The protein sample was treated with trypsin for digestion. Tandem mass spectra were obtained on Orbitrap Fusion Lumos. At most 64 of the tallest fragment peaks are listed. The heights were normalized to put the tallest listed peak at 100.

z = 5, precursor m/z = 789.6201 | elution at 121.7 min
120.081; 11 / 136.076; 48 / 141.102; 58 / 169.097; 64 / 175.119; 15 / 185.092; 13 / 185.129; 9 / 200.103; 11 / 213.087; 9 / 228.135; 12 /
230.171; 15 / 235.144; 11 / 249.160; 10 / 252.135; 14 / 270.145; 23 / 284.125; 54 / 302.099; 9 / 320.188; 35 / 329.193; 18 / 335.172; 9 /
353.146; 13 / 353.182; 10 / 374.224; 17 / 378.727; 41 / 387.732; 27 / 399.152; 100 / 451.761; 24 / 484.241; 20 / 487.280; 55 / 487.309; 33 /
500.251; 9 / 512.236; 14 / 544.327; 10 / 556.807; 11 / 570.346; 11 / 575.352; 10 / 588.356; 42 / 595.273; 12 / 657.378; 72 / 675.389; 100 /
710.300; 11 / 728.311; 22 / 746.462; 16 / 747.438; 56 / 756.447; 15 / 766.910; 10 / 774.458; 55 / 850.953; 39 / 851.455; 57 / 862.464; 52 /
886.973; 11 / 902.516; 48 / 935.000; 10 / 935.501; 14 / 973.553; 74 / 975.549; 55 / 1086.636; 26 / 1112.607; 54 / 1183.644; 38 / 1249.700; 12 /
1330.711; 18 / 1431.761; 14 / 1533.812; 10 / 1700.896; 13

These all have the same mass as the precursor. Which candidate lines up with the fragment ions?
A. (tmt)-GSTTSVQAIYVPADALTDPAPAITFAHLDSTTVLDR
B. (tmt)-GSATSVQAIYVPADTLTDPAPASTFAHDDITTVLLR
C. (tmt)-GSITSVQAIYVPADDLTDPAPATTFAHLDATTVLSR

C; (tmt)-GSITSVQAIYVPADDLTDPAPATTFAHLDATTVLSR. Count the b and y ions that match: 2 for A, 2 for B and 23 for C.

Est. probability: 0.99
Peaks accounted for:
| m/z | ion |
|---|---|
| 399.152 | int PADD |
| 675.389 | b_5+ |
| 973.553 | b_8+ |
| 657.378 | b_5-H2O+ |
| 169.097 | int PA |
| 141.102 | int PA-CO |
| 851.455 | y_16++ M+1 |
| 747.438 | y_7+ |
| 774.458 | b_6+ |
| 975.549 | y_9+ |
| 1112.607 | y_10+ |
| 284.125 | int PAD |
| 862.464 | y_8+ |
| 902.516 | b_7+ |
| 136.076 | imm(Y) |
| 588.356 | b_4+ |
| 850.953 | y_16++ |
| 1183.644 | y_11+ |
| 487.309 | b_3+ |
| 1086.636 | b_9+ |
| 270.145 | int PAT |
| 1330.711 | y_12+ |
| 374.224 | b_2+ |
| 746.462 | a_6+ |
| 230.171 | intact tag |
| 756.447 | b_6-H2O+ |
| 175.119 | y_1+ |
| 1431.761 | y_13+ |
| 252.135 | int PAT-H2O |
| 512.236 | int PADDL |
| 935.501 | y_18++ M+1 |
| 185.092 | int DP-CO |
| 1700.896 | y_16+ |
| 228.135 | int VQ |
| 1249.700 | b_10+ |
| 570.346 | b_4-H2O+ |
| 200.103 | int QA |
| 556.807 | y_10++ |
| 120.081 | imm(F) |
| 575.352 | y_5+ |
| 766.910 | y_14++ |
| 935.000 | y_18++ |
| 213.087 | int DP |
| 302.099 | int ADD |
| 185.129 | int AI |